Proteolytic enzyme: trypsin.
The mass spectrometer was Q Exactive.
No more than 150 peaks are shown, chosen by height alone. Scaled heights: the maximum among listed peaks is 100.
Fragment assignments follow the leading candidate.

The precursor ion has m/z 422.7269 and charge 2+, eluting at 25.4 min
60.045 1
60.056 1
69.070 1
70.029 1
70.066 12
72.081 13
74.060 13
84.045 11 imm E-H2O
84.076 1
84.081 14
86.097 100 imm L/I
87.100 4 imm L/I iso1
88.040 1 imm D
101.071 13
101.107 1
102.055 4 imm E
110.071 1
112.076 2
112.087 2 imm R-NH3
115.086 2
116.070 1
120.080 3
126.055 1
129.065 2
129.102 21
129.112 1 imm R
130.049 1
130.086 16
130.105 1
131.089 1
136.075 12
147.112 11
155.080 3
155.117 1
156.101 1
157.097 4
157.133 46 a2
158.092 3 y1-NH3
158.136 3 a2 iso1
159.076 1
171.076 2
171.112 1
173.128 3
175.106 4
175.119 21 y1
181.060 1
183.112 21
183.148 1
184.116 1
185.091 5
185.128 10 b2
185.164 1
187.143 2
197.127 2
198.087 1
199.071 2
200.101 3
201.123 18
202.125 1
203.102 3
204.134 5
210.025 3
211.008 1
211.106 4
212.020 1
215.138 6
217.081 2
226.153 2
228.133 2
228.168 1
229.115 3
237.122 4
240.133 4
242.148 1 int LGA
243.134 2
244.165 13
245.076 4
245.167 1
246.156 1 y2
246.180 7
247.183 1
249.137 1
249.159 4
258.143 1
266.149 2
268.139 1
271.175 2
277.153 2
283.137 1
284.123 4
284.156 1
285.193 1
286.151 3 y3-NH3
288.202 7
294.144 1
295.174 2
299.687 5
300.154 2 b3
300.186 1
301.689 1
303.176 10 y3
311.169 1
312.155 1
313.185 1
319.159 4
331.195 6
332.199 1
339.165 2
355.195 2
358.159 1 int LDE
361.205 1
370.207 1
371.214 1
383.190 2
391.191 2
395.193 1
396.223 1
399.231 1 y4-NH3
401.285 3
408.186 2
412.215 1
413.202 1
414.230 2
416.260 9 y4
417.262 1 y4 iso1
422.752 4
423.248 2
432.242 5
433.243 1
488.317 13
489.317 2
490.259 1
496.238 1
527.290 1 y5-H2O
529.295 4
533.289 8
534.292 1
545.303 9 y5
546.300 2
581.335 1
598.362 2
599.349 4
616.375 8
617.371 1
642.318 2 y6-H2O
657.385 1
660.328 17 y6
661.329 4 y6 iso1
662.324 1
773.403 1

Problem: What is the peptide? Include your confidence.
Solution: {"ALDELGAR": "99%"}

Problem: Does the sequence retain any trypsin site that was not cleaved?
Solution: None.

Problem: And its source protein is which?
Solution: Lipoprotein (NITMOv2_4595, A0A0K2GK38), residues 214 to 221.